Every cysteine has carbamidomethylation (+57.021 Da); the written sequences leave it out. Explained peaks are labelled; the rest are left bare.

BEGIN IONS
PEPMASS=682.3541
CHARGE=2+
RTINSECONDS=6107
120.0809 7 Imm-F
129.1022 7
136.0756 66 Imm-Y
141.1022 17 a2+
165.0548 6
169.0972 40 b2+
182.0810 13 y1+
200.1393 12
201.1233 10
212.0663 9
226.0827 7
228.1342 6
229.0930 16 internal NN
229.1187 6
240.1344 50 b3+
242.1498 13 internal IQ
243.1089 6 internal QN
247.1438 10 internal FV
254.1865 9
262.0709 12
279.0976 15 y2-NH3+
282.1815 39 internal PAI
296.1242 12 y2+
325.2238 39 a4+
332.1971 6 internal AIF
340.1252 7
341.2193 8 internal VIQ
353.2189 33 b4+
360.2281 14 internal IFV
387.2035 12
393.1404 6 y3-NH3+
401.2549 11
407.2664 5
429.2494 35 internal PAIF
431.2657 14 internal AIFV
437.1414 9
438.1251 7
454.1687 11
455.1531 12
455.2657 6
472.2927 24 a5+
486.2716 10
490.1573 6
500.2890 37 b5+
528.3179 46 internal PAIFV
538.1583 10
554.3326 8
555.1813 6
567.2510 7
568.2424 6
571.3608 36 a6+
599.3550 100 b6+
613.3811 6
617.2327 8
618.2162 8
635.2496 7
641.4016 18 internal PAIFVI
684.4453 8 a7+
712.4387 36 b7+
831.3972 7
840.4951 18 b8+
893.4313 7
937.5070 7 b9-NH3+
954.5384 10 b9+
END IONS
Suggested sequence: APAIFVIQNNNY, 99%
Modified residues: none
Chemical formula: C63H94N16O18
Mass error: +0.3 ppm
Intensity explained: 76%
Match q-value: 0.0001
From protein: Pyruvate dehydrogenase E1 component subunit alpha (pdhA, P60089)
Position in protein: 195-206
Specificity: one end was not made by the enzyme

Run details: Taxon: Staphylococcus aureus. The digestion used trypsin. Instrument = Orbitrap Fusion Lumos.